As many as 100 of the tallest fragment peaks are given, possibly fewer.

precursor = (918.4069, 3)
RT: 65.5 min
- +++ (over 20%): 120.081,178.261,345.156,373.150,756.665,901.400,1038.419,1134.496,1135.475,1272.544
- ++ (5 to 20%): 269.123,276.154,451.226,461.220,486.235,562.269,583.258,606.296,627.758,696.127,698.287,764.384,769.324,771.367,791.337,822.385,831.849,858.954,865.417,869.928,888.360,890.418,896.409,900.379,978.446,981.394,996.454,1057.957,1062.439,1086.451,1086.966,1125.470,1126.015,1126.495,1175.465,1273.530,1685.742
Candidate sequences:
  [Gln->pyro-Glu]-QGGFLPGGGSLHSAMTPHGPDADC[Carbamidomethyl]FEK (high, 90%)
Calculated monoisotopic mass: 2752.2010 Da
Precursor mass error: -0.8 ppm
Intensity explained: 53%
Backbone bonds with an ion: 12 of 26
Protein: Homogentisate 1,2-dioxygenase (Hgd, O09173)
Order taken from the database: Q1-F4, P6-L11, S13-T16, P20-D21, C24-F25, E26-K27
Fragment annotation: {"120.081": "Imm-F", "269.123": "PGGG internal", "276.154": "y2", "345.156": "a4", "373.150": "b4", "486.235": "b5", "583.258": "y4", "627.758": "y11-18^2+", "698.287": "y5", "769.324": "y6", "831.849": "y15^2+", "900.379": "y16^2+", "981.394": "y8", "1038.419": "y9", "1125.470": "y22-18^2+", "1134.496": "y22^2+", "1175.465": "y10", "1272.544": "y11"}

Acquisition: The sample is from Mus musculus. The protease used was trypsin. Precursors were fragmented using HCD; instrument: Orbitrap Fusion Lumos.